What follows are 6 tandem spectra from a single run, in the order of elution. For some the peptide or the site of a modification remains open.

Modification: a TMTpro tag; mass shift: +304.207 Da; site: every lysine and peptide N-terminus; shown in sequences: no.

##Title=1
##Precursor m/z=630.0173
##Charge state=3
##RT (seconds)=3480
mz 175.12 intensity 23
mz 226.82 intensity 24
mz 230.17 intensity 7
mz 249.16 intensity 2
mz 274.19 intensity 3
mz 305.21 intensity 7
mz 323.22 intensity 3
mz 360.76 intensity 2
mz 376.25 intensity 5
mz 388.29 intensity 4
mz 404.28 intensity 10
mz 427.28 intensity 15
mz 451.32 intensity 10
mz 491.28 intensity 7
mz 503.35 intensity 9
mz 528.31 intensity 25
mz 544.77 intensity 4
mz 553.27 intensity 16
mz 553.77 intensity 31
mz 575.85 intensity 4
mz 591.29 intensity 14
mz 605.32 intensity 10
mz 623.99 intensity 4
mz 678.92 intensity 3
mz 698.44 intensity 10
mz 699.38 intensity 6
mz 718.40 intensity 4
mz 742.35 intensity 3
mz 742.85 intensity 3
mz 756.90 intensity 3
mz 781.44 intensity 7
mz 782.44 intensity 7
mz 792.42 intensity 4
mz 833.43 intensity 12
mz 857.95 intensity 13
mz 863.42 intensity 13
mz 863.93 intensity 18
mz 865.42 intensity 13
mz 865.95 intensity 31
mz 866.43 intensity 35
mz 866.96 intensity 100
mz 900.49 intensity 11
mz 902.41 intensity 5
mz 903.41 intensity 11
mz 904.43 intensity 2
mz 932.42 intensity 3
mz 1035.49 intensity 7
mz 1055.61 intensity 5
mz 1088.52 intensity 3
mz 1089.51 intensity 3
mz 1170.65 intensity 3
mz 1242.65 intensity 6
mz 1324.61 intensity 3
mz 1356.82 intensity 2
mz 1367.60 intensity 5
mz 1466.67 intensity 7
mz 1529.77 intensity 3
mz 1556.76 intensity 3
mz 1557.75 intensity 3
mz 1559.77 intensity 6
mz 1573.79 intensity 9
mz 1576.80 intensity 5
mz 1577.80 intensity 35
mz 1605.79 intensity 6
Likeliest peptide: ADNLDSDFKVR
Certainty: almost certain, 99%
Modified residues: only the fixed ones
Calculated mass: 1887.0347 Da
Precursor neutral mass: 1887.030 Da
Matched peaks:
m/z 175.12: y(1)
m/z 274.19: y(2)
m/z 305.21: tag ion
m/z 376.25: b(1)
m/z 427.28: y(4)^2
m/z 491.28: b(2)
m/z 528.31: y(6)^2
m/z 605.32: b(3)
m/z 699.38: y(9)^2
m/z 718.40: b(4)
m/z 756.90: y(10)^2
m/z 833.43: b(5)
m/z 1035.49: b(7)
m/z 1055.61: y(6)
m/z 1170.65: y(7)

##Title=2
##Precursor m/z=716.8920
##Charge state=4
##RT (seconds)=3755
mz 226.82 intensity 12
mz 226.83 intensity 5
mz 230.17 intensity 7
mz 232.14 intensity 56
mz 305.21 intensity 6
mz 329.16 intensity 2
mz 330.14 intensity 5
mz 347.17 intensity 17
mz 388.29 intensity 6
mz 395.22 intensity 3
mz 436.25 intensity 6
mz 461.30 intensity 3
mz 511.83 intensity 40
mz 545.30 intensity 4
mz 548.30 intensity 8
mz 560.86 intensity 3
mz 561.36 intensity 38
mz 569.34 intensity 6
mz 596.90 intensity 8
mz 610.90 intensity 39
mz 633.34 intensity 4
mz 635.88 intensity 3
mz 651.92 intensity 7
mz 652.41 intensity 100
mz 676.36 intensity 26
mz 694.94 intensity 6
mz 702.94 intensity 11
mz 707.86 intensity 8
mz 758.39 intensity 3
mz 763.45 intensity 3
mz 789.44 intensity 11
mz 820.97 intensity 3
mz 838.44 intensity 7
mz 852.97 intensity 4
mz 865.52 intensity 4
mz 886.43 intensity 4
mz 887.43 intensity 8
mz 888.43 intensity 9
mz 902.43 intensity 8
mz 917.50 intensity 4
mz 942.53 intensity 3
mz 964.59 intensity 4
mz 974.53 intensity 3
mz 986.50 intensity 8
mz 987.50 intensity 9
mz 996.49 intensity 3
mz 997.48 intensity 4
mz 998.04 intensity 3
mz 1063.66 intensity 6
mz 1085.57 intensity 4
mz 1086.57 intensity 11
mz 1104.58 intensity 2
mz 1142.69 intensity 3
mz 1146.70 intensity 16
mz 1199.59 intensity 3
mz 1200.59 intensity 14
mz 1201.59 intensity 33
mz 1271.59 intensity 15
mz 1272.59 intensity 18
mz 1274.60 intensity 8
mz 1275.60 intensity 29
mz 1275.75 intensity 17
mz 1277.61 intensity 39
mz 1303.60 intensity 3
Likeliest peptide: AGDQIQSGVDAAIKPGN[Deamidated]TLPM[Oxidation]R
Certainty: more likely than not, 65%
Precursor neutral mass: 2863.539 Da
Matched peaks:
m/z 305.21: tag ion
m/z 548.30: b(3)
m/z 569.34: y(5)-64
m/z 633.34: y(5)
m/z 676.36: b(4)
m/z 789.44: b(5)
m/z 820.97: y(13)-64^2
m/z 838.44: y(8)-64
m/z 852.97: y(13)^2
m/z 902.43: y(8)
m/z 917.50: b(6)
m/z 942.53: y(16)-64^2
m/z 974.53: y(16)^2
m/z 987.50: b(7)-17

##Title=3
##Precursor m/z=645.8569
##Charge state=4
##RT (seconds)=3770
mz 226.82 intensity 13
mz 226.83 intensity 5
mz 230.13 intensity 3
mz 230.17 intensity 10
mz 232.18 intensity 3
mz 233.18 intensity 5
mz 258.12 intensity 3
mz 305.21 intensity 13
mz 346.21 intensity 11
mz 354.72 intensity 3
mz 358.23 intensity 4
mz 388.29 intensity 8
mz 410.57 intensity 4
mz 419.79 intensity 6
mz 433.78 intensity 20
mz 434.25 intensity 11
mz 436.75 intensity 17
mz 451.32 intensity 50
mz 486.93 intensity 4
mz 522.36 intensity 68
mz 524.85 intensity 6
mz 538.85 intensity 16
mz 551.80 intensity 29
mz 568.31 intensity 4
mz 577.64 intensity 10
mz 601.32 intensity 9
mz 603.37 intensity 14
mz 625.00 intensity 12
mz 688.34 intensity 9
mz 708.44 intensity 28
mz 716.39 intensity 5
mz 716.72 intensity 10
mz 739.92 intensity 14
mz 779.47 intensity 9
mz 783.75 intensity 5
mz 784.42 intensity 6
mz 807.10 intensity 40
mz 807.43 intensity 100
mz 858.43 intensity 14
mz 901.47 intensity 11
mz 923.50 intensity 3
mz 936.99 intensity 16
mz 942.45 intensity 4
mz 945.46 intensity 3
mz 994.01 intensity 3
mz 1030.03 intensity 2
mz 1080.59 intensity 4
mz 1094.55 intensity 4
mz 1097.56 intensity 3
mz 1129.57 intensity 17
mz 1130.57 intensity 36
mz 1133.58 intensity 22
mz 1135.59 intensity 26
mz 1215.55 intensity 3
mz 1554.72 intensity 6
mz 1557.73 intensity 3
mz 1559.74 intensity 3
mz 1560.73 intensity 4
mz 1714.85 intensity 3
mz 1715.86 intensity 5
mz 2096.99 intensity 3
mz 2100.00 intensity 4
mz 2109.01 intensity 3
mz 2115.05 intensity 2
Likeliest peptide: EKPLETGDTEAAWAK and a sodium ion in place of a proton (+21.982 Da), position not fixed by the fragments
Certainty: highly likely, 90%
Protein's organism: Bdellovibrio bacteriovorus
Precursor neutral mass: 2579.398 Da
Matched peaks:
m/z 230.13: internal AW-28
m/z 258.12: internal AW
m/z 305.21: tag ion
m/z 346.21: y(3)-17^2
m/z 354.72: y(3)^2
m/z 433.78: b(2)^2
m/z 434.25: b(1)
m/z 451.32: y(1)
m/z 522.36: y(2)
m/z 538.85: b(4)^2
m/z 551.80: y(7)^2
m/z 603.37: b(5)^2
m/z 688.34: y(10)^2
m/z 708.44: y(3)
m/z 716.39: y(14)^3
m/z 739.92: b(8)^2
m/z 779.47: y(4)
m/z 901.47: b(11)^2
m/z 936.99: b(12)^2
m/z 1030.03: b(13)^2
m/z 1714.85: y(13)
m/z 1715.86: y(13) isotope

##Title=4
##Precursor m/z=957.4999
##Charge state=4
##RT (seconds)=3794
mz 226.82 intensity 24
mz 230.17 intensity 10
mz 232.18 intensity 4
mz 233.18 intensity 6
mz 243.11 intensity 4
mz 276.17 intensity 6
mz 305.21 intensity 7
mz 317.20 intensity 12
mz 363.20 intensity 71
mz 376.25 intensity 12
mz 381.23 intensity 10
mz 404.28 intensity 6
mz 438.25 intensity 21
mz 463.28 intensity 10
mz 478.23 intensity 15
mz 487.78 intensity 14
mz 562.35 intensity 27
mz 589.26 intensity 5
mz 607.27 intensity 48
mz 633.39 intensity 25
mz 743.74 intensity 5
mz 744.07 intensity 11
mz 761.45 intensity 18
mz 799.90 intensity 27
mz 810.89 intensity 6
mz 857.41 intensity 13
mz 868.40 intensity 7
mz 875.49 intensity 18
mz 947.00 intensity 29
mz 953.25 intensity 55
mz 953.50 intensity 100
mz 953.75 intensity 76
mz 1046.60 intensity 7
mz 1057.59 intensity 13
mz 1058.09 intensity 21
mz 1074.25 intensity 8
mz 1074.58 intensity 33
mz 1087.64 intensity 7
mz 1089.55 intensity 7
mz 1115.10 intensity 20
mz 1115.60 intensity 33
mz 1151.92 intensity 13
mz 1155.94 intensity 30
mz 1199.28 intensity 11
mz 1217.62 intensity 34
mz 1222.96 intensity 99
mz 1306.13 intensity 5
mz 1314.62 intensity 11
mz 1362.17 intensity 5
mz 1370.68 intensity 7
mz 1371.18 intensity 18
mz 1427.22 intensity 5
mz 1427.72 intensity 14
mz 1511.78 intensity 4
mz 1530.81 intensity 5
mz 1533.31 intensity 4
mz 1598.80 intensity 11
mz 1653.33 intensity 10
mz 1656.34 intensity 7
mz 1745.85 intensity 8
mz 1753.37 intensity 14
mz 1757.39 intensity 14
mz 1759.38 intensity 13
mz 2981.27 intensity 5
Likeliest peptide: ASVAQNVILNETKDDATGNKTDEDSTR and a sodium ion in place of a proton (+21.982 Da), position not fixed by the fragments
Certainty: highly likely, 90%
Protein's organism: Bdellovibrio bacteriovorus
Precursor neutral mass: 3825.970 Da
Matched peaks:
m/z 276.17: y(2)
m/z 305.21: tag ion
m/z 363.20: y(3)
m/z 376.25: b(1)
m/z 463.28: b(2)
m/z 478.23: y(4)
m/z 562.35: b(3)
m/z 589.26: y(5)-18
m/z 607.27: y(5)
m/z 633.39: b(4)
m/z 761.45: b(5)
m/z 799.90: y(12)^2
m/z 857.41: y(13)^2
m/z 875.49: b(6)
m/z 953.25: prec-17^4
m/z 953.50: prec-17^4 isotope
m/z 953.75: prec-17^4 2nd isotope
m/z 1057.59: b(14)^2
m/z 1058.09: b(14)^2 isotope
m/z 1074.25: b(22)^3
m/z 1087.64: b(8)
m/z 1115.10: b(15)^2
m/z 1115.60: b(15)^2 isotope
m/z 1362.17: y(19)-17^2
m/z 1370.68: y(19)^2
m/z 1371.18: y(19)^2 isotope
m/z 1427.22: y(20)^2
m/z 1427.72: y(20)^2 isotope
m/z 1598.80: y(12)

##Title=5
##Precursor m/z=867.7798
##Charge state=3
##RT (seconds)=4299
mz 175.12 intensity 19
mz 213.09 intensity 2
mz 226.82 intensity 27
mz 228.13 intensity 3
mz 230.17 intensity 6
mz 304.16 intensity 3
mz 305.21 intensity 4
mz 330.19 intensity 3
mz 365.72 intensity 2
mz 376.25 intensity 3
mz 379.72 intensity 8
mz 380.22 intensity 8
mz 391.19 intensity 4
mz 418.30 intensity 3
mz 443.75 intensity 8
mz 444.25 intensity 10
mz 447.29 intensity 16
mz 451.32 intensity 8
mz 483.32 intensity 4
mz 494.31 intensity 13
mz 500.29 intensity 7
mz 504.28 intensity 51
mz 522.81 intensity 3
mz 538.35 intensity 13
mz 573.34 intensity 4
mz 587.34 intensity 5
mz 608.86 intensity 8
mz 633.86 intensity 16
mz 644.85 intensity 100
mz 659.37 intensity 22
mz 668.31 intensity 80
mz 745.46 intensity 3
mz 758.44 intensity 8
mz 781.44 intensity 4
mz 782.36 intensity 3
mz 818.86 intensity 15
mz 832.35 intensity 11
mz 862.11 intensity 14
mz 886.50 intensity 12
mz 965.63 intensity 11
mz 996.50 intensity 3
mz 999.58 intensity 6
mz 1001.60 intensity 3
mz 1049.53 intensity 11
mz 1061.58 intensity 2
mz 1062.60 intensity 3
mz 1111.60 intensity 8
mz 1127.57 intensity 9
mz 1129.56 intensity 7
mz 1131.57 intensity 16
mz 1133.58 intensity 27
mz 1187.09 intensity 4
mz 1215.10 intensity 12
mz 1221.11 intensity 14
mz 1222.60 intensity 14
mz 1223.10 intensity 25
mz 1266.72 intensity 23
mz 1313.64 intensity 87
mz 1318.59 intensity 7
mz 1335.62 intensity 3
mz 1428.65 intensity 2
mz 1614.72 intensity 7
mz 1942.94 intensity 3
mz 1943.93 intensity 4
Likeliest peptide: LKDGEDPGYTLYDLSER, carrying a sodium ion in place of a proton (+21.982 Da) at an undetermined site
Certainty: highly likely, 90%
Precursor neutral mass: 2600.318 Da
Matched peaks:
m/z 175.12: y(1)
m/z 304.16: y(2)
m/z 305.21: tag ion
m/z 391.19: y(3)
m/z 418.30: b(1)
m/z 483.32: b(3)^2
m/z 504.28: y(4)
m/z 587.34: b(5)^2
m/z 644.85: b(6)^2
m/z 782.36: y(6)
m/z 818.86: y(14)^2
m/z 862.11: prec-17^3
m/z 965.63: b(3)
m/z 996.50: y(8)
m/z 1049.53: b(13)^2
m/z 1313.64: y(11)
m/z 1428.65: y(12)

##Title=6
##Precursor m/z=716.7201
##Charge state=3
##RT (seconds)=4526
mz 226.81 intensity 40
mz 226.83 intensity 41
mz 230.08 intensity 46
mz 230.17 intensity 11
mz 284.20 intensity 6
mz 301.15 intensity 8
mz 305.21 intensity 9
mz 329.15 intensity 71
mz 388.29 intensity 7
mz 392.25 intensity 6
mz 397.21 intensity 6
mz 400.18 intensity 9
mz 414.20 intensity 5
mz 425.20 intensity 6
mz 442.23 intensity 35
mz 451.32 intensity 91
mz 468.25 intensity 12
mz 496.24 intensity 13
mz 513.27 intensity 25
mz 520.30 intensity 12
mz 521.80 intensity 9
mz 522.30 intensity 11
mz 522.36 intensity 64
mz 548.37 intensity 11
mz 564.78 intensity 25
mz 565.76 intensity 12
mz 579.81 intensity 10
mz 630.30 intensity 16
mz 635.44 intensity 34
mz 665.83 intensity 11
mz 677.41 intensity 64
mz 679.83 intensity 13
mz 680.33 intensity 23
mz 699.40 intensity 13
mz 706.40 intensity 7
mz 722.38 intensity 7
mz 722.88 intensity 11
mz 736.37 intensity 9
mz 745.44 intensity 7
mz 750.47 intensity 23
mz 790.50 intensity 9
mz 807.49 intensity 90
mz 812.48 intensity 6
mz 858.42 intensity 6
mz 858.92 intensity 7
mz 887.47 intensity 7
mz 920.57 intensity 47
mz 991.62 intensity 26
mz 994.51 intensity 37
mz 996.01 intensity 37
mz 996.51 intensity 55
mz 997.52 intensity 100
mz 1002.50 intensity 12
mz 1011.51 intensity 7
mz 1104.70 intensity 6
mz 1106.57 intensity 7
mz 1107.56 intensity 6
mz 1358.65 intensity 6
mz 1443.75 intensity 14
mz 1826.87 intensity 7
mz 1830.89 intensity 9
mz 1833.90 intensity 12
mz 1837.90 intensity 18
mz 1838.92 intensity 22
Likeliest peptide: none found
Precursor neutral mass: 2147.138 Da

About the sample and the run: Proteins were proteolysed with trypsin. Source instrument: Orbitrap Fusion Lumos.